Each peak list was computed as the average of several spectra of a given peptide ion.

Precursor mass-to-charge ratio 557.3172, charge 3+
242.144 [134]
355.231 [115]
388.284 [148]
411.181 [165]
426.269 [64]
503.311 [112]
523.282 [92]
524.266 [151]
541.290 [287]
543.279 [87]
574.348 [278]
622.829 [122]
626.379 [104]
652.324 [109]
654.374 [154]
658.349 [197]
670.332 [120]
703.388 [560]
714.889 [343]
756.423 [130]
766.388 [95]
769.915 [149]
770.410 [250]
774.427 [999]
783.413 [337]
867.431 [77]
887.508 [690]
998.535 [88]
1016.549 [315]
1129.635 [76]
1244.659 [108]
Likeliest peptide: IQLADLELAEADIKK, probability 99%
Mods: none
Cleavages seen: 11 of 14
Residues the ladder does not order: I1-Q2, I13-K15
Identified fragments: 774.427 y7, 887.508 y8, 703.388 y6, 714.889 y13++, 783.413 b7, 1016.549 y9, 541.290 b5, 574.348 y5, 770.410 y14-NH3++, 658.349 y12++, 654.374 b6, 524.266 b5-NH3, 769.915 y14-H2O++, 388.284 y3, 242.144 b2, 756.423 y7-H2O, 622.829 y11++, 355.231 b3, 503.311 y4, 1244.659 y11, 626.379 a6, 766.388 b7-NH3, 523.282 b5-H2O, 998.535 y9-H2O, 1129.635 y10, 426.269 b4

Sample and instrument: The sample under study is from Zea mays. The technique used to fragment the peptides was CID.